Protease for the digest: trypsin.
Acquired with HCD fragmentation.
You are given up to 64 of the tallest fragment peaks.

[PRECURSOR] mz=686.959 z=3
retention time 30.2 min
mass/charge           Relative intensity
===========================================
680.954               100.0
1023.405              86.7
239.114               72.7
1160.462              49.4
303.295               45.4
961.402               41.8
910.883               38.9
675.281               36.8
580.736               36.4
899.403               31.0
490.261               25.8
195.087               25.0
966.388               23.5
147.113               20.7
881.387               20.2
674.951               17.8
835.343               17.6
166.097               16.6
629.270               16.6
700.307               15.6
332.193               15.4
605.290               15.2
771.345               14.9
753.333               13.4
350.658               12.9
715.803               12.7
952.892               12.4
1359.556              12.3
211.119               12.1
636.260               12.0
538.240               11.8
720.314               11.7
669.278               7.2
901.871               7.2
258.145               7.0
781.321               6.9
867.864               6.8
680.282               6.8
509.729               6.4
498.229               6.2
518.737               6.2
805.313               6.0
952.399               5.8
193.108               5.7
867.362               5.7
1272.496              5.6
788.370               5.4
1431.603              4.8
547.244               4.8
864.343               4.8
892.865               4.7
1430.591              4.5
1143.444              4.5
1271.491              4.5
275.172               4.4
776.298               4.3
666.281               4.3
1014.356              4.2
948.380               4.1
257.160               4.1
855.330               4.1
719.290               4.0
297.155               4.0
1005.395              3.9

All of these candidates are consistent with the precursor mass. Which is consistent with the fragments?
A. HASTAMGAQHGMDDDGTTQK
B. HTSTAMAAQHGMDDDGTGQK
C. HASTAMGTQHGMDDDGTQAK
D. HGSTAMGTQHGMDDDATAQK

Candidate B. Compare the matched b and y ions: 4 for A, 29 for B, 2 for C and 5 for D.

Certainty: 0.99
Identified fragments:
  147.113 y1
  195.087 int HG
  211.119 a2
  239.114 b2
  257.160 y2-H2O
  258.145 y2-NH3
  275.172 y2
  332.193 y3
  350.658 b7 2+
  490.261 y5
  498.229 b5
  509.729 b10-H2O 2+
  518.737 b10 2+
  538.240 b11-H2O 2+
  547.244 b11 2+
  580.736 y11 2+
  605.290 y6
  629.270 b6
  680.282 y13 2+
  680.954 prec-H2O 3+
  700.307 b7
  715.803 y14 2+
  720.314 y7
  753.333 b8-H2O
  771.345 b8
  776.298 b15-H2O 2+
  781.321 y15 2+
  805.313 b16-NH3 2+
  835.343 y8
  855.330 b17-H2O 2+
  864.343 b17 2+
  867.362 y17 2+
  867.864 y17 2+ iso1
  881.387 b9-H2O
  899.403 b9
  901.871 y18-H2O 2+
  910.883 y18 2+
  948.380 y9-H2O
  952.399 y19-H2O 2+
  952.892 y19-NH3 2+
  961.402 y19 2+
  966.388 y9
  1005.395 y10-H2O
  1023.405 y10
  1143.444 y11-NH3
  1160.462 y11
  1271.491 y12-NH3
  1272.496 y12-NH3 iso1
  1359.556 y13
  1430.591 y14
  1431.603 y14 iso1